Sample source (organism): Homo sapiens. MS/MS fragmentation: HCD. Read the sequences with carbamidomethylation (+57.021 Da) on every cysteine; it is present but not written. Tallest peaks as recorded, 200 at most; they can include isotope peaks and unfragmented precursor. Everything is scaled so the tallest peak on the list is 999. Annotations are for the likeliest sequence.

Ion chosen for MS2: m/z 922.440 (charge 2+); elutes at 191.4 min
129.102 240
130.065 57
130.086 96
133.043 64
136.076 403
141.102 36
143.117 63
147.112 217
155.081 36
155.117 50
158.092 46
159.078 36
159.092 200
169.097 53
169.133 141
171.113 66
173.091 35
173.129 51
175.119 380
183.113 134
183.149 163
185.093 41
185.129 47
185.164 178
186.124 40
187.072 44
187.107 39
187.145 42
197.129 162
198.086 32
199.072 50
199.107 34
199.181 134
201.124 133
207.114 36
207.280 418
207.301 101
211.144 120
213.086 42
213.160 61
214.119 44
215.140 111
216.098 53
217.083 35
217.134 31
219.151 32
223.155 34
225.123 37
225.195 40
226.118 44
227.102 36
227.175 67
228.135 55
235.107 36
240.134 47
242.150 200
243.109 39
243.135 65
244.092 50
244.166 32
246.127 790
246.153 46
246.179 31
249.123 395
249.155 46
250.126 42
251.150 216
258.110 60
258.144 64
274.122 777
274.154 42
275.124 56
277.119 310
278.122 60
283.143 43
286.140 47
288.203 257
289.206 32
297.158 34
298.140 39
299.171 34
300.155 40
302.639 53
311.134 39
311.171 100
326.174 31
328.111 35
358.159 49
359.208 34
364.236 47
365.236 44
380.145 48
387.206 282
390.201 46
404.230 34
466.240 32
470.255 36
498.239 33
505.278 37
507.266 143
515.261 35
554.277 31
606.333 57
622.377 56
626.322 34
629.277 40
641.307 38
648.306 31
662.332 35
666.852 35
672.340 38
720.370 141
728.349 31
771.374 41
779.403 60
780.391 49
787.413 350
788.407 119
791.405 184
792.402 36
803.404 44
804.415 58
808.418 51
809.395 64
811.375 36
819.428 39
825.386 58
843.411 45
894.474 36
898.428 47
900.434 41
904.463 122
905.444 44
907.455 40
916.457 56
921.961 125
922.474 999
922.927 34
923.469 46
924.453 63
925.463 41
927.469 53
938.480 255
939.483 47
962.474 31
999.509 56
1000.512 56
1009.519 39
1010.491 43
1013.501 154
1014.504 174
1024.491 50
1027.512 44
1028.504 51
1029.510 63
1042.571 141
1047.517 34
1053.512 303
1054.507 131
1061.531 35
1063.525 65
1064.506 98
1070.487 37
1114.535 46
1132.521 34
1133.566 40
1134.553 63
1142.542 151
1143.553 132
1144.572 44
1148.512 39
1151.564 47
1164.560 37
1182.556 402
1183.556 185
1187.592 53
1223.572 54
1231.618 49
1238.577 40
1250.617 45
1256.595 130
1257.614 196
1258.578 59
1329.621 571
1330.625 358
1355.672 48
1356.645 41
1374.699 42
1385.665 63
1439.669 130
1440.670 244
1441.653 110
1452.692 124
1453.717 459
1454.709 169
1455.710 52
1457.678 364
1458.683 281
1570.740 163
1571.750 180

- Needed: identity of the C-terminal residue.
  That is arginine (R).

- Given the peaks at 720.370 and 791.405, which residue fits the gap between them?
  The distance between the peaks is 71.035, which fits the residue mass of alanine (A), 71.037.

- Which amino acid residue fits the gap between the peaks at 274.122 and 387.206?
  Between the peaks lies a gap of 113.084, matching leucine or isoleucine (L/I), for which the residue mass is 113.084.

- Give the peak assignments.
    175.119 y1
  507.266 y4
  606.333 y5
  720.370 y6
  791.405 y7
  938.480 y8
  1053.512 y9
  1182.556 y10
  1329.621 y11
  1457.678 y12
  1570.740 y13
  274.122 b2
  387.206 b3
  515.261 b4
  662.332 b5
  158.092 y1-NH3
  1164.560 y10-H2O
  1439.669 y12-H2O
  1440.670 y12-NH3
  498.239 b4-NH3
  133.043 a1
  246.127 a2
  359.208 a3
  275.124 b2 iso1
  792.402 y7 iso1
  939.483 y8 iso1
  1054.507 y9 iso1
  1183.556 y10 iso1
  1330.625 y11 iso1
  1458.683 y12 iso1
  1571.750 y13 iso1

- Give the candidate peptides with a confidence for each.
  * CLIQFEDFANVNAFR | confident, 99%

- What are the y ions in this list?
  y1, y4, y5, y6, y7, y8, y9, y10, y11, y12 and y13.